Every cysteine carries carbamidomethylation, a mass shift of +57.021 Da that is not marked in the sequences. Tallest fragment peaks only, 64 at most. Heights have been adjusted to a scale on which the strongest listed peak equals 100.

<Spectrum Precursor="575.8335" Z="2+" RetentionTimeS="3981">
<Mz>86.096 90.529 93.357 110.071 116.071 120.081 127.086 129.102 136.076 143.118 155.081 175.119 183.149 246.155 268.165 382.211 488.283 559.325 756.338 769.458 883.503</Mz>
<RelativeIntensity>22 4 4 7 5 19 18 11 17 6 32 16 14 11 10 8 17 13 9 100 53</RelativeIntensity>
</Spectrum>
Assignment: GPINPLALEAR
Estimated confidence: firm
PTMs: none; Error: +1.6 ppm; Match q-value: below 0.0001; Source protein: Zinc finger, C3HC4 type (RING finger) domain-containing protein (TGME49_223880, S8F0B3); Measured neutral mass: 1149.652 Da; Order taken from the database: G1-P2, P5-L6, L8-E9
Peak labels:
86.096,Imm-L/I
127.086,a2
155.081,b2
175.119,y1
246.155,y2
268.165,b3
382.211,b4
488.283,y4
559.325,y5
769.458,y7
883.503,y8

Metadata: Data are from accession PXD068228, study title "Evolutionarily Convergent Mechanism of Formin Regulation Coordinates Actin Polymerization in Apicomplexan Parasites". Source species: Toxoplasma gondii ME49. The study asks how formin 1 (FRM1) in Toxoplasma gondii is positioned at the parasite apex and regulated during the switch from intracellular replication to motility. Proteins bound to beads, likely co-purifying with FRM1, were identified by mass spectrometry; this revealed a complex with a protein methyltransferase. Protein digestion was performed with trypsin. The experiment used Orbitrap Eclipse as its mass spectrometer.